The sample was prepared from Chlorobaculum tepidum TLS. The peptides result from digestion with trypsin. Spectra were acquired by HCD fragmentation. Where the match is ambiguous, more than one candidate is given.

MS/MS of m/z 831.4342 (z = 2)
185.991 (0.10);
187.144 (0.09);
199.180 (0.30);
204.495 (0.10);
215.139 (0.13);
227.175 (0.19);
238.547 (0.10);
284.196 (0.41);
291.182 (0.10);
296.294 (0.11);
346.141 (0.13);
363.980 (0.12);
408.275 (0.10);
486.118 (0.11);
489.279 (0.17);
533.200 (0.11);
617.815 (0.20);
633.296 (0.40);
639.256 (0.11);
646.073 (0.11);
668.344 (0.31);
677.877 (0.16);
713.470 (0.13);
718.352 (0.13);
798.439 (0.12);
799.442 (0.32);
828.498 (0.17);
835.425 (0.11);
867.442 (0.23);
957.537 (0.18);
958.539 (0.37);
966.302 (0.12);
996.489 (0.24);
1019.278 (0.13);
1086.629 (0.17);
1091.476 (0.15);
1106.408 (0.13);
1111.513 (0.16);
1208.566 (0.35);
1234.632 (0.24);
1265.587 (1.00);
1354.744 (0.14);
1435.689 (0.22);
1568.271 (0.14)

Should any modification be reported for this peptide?
No, none to report.

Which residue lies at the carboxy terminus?
Arginine, written R.

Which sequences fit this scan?
LLGIGPDEAQHQLDR (99%)

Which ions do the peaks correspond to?
1265.59 y11, 284.20 b3, 633.30 y11²⁺, 1208.57 y10, 668.34 y5, 199.18 a2, 996.49 y8, 867.44 y7, 1435.69 y13, 227.18 b2, 1111.51 y9, 718.35 y13²⁺

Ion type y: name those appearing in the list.
y5, y7, y8, y9, y10, y11 and y13.

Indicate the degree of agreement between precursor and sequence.
From the calculated m/z, 831.4339, an error of +0.3 ppm follows.

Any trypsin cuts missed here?
The peptide contains none.